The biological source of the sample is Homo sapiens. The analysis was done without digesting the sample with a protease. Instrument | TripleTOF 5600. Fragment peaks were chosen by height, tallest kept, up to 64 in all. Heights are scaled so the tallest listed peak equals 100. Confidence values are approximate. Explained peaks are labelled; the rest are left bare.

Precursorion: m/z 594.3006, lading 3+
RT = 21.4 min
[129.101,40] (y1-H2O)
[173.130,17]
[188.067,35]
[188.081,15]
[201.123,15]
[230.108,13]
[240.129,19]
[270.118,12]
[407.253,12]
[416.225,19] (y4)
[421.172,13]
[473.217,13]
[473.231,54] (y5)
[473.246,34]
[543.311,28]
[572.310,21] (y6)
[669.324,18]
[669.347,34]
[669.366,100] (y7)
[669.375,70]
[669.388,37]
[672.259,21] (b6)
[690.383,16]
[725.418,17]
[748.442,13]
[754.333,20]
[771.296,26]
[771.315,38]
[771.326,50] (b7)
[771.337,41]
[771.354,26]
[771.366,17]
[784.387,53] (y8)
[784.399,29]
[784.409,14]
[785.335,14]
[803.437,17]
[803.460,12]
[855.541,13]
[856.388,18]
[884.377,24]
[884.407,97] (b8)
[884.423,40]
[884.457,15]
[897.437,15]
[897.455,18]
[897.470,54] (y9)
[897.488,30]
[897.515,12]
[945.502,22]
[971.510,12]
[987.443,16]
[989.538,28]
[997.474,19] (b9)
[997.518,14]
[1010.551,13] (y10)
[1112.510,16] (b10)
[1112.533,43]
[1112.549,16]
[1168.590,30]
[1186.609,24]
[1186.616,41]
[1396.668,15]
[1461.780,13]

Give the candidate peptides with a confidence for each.
GPHNYCVILDPVGPDGK
Confidence: 0.99

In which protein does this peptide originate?
Major vault protein (MVP, Q14764), residues 277 to 293.

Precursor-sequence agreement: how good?
Theory gives m/z 594.2944; the error is then +10.4 ppm.